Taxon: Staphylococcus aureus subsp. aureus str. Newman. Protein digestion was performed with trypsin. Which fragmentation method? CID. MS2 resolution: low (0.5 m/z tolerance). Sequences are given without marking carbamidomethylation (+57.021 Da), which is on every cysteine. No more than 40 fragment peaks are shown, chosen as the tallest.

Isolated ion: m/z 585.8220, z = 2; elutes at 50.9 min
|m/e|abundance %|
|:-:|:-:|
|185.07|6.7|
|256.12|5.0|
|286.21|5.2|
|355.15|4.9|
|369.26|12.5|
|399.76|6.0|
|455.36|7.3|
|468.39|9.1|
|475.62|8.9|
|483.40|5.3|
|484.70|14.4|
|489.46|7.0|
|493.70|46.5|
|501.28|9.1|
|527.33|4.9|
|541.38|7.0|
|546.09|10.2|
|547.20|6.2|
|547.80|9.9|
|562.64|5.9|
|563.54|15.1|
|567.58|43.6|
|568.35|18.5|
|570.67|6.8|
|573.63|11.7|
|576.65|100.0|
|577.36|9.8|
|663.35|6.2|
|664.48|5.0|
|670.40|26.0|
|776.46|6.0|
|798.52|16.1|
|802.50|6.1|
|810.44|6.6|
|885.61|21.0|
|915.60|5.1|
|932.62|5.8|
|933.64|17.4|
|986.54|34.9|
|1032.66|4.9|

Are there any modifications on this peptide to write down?
Yes, the peptide has a heavy SILAC label on R11.

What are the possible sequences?
AITSQSDVLAR[Label:13C(6)15N(4)]
ID confidence: 0.99

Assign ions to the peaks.
256.12 -> y2, 369.26 -> y3, 468.39 -> y4, 670.40 -> y6, 798.52 -> y7, 399.76 -> y7(2+), 885.61 -> y8, 986.54 -> y9, 493.70 -> y9(2+), 286.21 -> b3, 501.28 -> b5, 802.50 -> b8, 915.60 -> b9, 541.38 -> y10-H2O(2+), 355.15 -> b4-H2O, 483.40 -> b5-H2O, 576.65 -> p-H2O(2+)